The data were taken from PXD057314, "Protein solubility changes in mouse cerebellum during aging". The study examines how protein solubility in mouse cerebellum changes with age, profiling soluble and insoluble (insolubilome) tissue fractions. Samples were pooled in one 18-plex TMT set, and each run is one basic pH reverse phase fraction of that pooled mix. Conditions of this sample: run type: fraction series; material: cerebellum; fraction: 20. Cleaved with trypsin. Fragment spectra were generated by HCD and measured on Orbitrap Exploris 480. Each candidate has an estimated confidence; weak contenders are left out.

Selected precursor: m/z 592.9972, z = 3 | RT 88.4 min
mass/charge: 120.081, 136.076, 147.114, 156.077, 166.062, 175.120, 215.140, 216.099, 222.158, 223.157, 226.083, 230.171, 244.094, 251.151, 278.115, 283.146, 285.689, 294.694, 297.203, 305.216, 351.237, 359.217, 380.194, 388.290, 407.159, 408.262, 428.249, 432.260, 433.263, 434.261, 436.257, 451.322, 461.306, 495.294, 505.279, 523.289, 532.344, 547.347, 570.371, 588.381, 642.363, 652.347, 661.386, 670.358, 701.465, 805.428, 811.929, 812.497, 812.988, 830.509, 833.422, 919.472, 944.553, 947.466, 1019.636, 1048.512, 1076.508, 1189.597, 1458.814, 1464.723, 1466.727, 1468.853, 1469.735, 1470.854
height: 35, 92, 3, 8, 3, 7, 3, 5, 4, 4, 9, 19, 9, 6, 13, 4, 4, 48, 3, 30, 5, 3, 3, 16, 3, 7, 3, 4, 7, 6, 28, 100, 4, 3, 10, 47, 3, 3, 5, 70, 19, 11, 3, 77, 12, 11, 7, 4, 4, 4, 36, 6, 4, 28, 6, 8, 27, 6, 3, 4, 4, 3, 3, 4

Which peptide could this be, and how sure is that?
(tmtpro)-MSFYNELHK(tmtpro)
P(correct): 99%

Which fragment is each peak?
y1+ +K(tmtpro) at 451.32 | y2+ +H at 588.38 | y2++ at 294.69 | y3+ +L at 701.47 | y3++ at 351.24 | y4+ +E at 830.51 | y5+ +N at 944.55 | b1+ +(tmtpro)-M at 436.26 | b2+ +S at 523.29 | b3+ +F at 670.36 | b4+ +Y at 833.42 | b5+ +N at 947.47 | b6+ +E at 1076.51 | b7+ +L at 1189.60 | y2-H2O+ at 570.37 | y4-H2O+ at 812.50 | b2-H2O+ at 505.28 | b3-H2O+ at 652.35 | a1+ at 408.26 | a2+ at 495.29 | a3+ at 642.36 | a4+ at 805.43 | a5+ at 919.47 | a6+ at 1048.51 | internal NE-CO at 216.10 | internal LH-CO at 223.16 | internal NE-H2O at 226.08 | internal NE at 244.09 | internal LH at 251.15 | internal YN at 278.12 | internal ELH at 380.19 | internal YNE at 407.16 | imm F at 120.08 | imm Y at 136.08 | intact tag at 305.22

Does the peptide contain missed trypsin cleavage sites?
None present.

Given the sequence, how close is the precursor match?
Error +9.7 ppm vs. calculated m/z 592.9915.

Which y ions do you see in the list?
y1, y2, y3, y4 and y5.

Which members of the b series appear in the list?
b1, b2, b3, b4, b5, b6 and b7.